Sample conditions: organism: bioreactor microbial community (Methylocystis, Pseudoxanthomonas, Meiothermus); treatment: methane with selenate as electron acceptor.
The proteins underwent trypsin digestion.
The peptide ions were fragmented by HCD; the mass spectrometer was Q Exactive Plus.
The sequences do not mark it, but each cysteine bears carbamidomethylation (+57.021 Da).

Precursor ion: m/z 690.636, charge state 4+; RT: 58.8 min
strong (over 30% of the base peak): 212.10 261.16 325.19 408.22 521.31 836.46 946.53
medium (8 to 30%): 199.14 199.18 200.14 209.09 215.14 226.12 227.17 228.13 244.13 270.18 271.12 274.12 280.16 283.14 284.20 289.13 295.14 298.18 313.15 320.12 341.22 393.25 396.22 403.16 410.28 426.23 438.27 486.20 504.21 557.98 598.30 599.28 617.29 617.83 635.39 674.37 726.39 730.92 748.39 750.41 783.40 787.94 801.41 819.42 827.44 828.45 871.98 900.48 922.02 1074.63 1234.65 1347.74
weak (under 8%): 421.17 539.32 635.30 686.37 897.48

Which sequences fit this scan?
DGFTTLLAVVAPNLLCKPNTILFNK
Assignment confidence: 0.99

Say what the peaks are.
199.14 -> int. VV, 199.18 -> int. LL-CO, 200.14 -> int. NL-CO, 212.10 -> int. PN, 215.14 -> int. TL, 227.17 -> int. LL, 228.13 -> int. NL, 244.13 -> y(2)-NH3, 261.16 -> y(2), 270.18 -> int. AVV, 274.12 -> int. LC, 283.14 -> int. APN, 284.20 -> int. LAV, 289.13 -> int. CK, 295.14 -> int. PNT-H2O, 313.15 -> int. PNT, 320.12 -> b(3), 325.19 -> int. PNL, 341.22 -> int. NLL, 396.22 -> int. APNL, 403.16 -> b(4)-H2O, 408.22 -> y(3), 421.17 -> b(4), 426.23 -> int. PNTI, 438.27 -> int. PNLL, 504.21 -> b(5)-H2O, 521.31 -> y(4), 539.32 -> int. PNTIL, 557.98 -> y(14)^3+, 598.30 -> int. PNLLC, 617.29 -> b(6)-H2O, 617.83 -> y(10)^2+, 635.30 -> b(6), 674.37 -> y(11)^2+, 686.37 -> parent-NH3^4+, 726.39 -> int. PNLLCK, 730.92 -> y(12)^2+, 748.39 -> b(7), 787.94 -> y(13)^2+, 801.41 -> b(8)-H2O, 819.42 -> b(8), 836.46 -> y(14)^2+, 871.98 -> y(15)^2+, 900.48 -> b(9)-H2O, 946.53 -> y(8), 1074.63 -> y(9), 1234.65 -> y(10), 1347.74 -> y(11)